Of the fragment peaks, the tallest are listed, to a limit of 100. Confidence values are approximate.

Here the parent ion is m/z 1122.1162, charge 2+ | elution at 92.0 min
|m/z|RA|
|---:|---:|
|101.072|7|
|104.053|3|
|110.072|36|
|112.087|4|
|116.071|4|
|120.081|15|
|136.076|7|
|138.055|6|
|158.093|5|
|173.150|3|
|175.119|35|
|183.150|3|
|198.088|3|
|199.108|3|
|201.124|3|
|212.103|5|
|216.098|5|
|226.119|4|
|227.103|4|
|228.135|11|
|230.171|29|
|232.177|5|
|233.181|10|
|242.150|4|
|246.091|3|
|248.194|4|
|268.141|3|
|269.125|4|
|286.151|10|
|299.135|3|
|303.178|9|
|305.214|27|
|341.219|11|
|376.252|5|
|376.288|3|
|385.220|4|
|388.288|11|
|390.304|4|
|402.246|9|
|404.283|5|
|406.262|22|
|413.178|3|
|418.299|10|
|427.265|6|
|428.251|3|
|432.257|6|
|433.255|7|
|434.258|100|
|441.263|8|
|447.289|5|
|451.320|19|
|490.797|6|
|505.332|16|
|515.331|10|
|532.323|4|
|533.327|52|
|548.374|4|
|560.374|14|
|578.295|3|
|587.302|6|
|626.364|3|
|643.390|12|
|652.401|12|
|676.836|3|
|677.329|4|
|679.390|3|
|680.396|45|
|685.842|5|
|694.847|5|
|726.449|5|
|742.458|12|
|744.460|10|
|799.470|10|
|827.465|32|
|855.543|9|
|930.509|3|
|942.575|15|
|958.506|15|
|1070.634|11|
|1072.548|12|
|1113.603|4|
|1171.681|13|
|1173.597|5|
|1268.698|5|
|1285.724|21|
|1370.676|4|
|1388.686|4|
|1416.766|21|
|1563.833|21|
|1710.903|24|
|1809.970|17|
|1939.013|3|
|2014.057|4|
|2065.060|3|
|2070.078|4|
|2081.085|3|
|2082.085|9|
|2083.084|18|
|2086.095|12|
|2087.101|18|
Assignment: (+304.21)-EVFFMNTQSIVQLVQR
Confidence: firm, 99%
Other possibilities: none found
Molecular formula: C95[13C]7H164N24[15N]2O28S
Calculated mass: 2242.2105 Da
Intensity explained: 65%
Backbone bonds with an ion: 15 of 15
Neutral mass: 2242.218 Da
Order not fixed by the main ion series: none
Peak assignments:
imm. Q	101.07
imm. M	104.05
imm. R-NH3	112.09
imm. F	120.08
y1-NH3	158.09
y1	175.12
int NT-H2O	198.09
int SI	201.12
int NT	216.10
int VQ	228.14
int QL	242.15
int MN	246.09
y2-NH3	286.15
y2	303.18
cleaved tag	305.21
int IVQ	341.22
y3-NH3	385.22
y3	402.25
a1	406.26
int QSIV	428.25
b1	434.26
a2	505.33
y4	515.33
b2	533.33
y5-NH3	626.36
y5	643.39
a3	652.40
b3	680.40
y6	742.46
a4	799.47
b4	827.47
y7	855.54
a5	930.51
y8	942.58
b5	958.51
y9	1070.63
b6	1072.55
parent-NH3(2+)	1113.60
y10	1171.68
b7	1173.60
y11-NH3	1268.70
y11	1285.72
b9-H2O	1370.68
b9	1388.69
y12	1416.77
y13	1563.83
y14	1710.90
y15	1809.97

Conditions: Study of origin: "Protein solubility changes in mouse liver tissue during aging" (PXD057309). Organism: Mus musculus. The sample: run type: fraction series; material: liver; fraction: 15. The proteins had been digested by trypsin. These are HCD spectra acquired on Orbitrap Exploris 480.